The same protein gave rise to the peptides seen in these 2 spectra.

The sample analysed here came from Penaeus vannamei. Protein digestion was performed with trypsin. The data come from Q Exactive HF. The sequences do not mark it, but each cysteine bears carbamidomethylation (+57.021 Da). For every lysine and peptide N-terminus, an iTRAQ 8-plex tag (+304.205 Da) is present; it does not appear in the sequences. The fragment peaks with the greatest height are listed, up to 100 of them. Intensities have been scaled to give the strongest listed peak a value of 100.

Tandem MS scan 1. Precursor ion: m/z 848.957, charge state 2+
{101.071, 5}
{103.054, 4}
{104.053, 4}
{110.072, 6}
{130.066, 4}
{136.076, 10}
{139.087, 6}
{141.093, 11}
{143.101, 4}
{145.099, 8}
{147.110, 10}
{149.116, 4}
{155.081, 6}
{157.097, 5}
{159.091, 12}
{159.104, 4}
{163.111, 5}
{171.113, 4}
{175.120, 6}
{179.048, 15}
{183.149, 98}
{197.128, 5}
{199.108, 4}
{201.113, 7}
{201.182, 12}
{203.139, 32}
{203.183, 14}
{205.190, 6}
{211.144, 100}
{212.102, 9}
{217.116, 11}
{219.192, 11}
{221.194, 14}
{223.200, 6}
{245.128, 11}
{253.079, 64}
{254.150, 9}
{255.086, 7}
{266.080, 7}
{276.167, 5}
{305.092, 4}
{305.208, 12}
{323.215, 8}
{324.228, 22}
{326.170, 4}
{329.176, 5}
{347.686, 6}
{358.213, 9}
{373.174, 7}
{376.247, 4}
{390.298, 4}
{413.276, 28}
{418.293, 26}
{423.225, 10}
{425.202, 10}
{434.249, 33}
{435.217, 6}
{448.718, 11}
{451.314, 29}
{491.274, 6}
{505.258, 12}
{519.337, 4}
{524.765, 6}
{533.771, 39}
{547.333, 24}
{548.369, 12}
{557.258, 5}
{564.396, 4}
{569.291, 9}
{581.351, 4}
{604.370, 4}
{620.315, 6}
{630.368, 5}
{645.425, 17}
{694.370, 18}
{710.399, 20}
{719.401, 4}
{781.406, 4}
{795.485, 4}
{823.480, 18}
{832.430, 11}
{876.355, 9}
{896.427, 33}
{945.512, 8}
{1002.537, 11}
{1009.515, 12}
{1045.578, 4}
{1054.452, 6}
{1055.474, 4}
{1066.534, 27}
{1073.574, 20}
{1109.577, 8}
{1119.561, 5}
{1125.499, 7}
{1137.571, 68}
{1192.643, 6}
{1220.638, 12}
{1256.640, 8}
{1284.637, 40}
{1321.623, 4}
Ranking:
  EIM[Oxidation]SDLGAFPIIA - 99%
Peak labels: 104.053 = imm(M); 203.139 = y2; 324.228 = internal PII; 358.213 = internal FPI; 413.276 = y4; 434.249 = b1; 519.337 = a2; 547.333 = b2; 694.370 = b3; 781.406 = b4; 832.430 = b5-64; 896.427 = b5; 945.512 = b6-64; 1002.537 = b7-64; 1009.515 = b6; 1066.534 = b7; 1073.574 = b8-64; 1109.577 = a8; 1119.561 = b8-18; 1137.571 = b8; 1220.638 = b9-64; 1256.640 = a9; 1284.637 = b9

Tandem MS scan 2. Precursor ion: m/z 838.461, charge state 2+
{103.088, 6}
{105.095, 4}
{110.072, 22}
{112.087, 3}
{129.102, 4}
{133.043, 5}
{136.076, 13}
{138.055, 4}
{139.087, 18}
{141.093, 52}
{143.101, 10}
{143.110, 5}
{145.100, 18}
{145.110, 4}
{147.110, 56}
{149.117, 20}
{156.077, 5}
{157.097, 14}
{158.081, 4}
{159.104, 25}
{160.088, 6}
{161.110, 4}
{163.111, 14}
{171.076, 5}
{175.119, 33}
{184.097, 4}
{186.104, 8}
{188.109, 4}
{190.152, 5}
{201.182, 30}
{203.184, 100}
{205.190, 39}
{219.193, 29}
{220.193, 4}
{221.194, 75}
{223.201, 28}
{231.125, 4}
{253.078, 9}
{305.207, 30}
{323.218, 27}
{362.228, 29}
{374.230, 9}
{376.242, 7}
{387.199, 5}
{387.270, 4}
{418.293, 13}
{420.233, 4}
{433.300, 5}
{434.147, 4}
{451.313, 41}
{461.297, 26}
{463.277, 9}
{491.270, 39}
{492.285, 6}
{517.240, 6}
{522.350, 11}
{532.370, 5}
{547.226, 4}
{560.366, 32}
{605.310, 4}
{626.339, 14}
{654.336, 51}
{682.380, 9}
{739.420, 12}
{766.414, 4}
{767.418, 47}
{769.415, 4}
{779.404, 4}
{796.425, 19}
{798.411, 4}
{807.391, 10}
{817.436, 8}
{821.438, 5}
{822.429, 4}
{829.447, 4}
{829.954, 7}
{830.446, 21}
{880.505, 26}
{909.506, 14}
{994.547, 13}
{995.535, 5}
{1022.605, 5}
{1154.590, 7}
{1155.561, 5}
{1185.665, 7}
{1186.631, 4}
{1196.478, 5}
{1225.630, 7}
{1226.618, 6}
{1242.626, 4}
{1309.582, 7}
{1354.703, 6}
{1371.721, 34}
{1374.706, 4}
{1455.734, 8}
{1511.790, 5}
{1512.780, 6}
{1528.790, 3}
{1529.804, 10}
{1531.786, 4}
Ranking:
  GEYIINCAK - 99%
Peak labels: 133.043 = imm(C(cam)); 136.076 = imm(Y); 362.228 = b1; 451.313 = y1; 463.277 = a2; 491.270 = b2; 522.350 = y2; 626.339 = a3; 654.336 = b3; 682.380 = y3; 739.420 = a4; 767.418 = b4; 779.404 = y4-17; 796.425 = y4; 829.447 = precursor-18^2+; 829.954 = precursor-17^2+; 880.505 = b5; 909.506 = y5; 994.547 = b6; 1022.605 = y6; 1154.590 = b7; 1185.665 = y7; 1225.630 = b8

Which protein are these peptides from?
Cathepsin D-like protein (C7M84_021052, A0A423SAG9).

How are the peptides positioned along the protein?
EIMSDLGAFPIIA (308-320), GEYIINCAK (321-329).

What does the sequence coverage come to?
22 out of 407 residues (5%).